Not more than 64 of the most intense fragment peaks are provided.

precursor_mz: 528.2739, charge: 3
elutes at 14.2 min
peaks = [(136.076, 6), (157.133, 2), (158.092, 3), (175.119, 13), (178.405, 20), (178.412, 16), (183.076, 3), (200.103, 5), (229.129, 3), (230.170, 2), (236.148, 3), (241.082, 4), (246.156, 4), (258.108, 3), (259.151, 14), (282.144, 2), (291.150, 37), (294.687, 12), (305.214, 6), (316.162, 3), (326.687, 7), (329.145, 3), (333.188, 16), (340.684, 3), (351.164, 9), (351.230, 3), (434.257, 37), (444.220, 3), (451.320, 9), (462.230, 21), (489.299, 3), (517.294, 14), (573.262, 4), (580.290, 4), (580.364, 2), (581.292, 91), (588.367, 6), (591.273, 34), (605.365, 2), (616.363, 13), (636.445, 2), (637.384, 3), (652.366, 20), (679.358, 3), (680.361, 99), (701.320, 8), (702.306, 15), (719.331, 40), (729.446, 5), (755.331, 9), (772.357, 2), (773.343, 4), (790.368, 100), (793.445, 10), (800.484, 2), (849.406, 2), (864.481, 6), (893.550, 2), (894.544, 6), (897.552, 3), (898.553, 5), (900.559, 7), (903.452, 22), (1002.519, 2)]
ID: [+304.2071]-EM[+15.9949]VLAQEESAR 99%
Modifications: a TMTpro tag on the N-terminus and oxidation on M2; Chemical formula: C59[13C]7H112N16[15N]2O24S; Theoretical neutral mass: 1581.7993 Da; Mass error: +0.4 ppm; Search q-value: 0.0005; Protein match: ELKS/Rab6-interacting/CAST family member 1 (ERC1, Q8IUD2); Location: 857-867; Species: Homo sapiens; Measured neutral mass: 1581.800 Da
Annotated peaks: 175.119 y1 | 246.156 y2 | 333.188 y3 | 462.230 y4 | 591.273 y5 | 719.331 y6 | 790.368 y7 | 903.452 y8 | 1002.519 y9 | 434.257 b1 | 581.292 b2 | 680.361 b3 | 793.445 b4 | 864.481 b5 | 158.092 y1-NH3 | 229.129 y2-NH3 | 316.162 y3-NH3 | 444.220 y4-H2O | 573.262 y5-H2O | 701.320 y6-H2O | 702.306 y6-NH3 | 351.164 y6-H2O^2+ | 772.357 y7-H2O | 773.343 y7-NH3 | 517.294 b2-CH4SO | 616.363 b3-CH4SO | 729.446 b4-CH4SO | 800.484 b5-CH4SO | 652.366 a3 | 200.103 AQ internal | 258.108 QE internal | 329.145 AQE internal | 305.214 cleaved tag

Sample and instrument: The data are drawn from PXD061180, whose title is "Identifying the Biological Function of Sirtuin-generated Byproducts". Source organism: Homo sapiens. The sample: strain: HCT116; material: cell lysate; extract: soluble fraction after 48-58 °C heat gradient; multiplexed treatments: water control, O-acetyl-ADP-ribose, ADP-ribose, nicotinamide, NAD, AMP (1 mM each). The digesting enzyme was trypsin. Fragmentation by HCD; spectra measured on Orbitrap Fusion Lumos.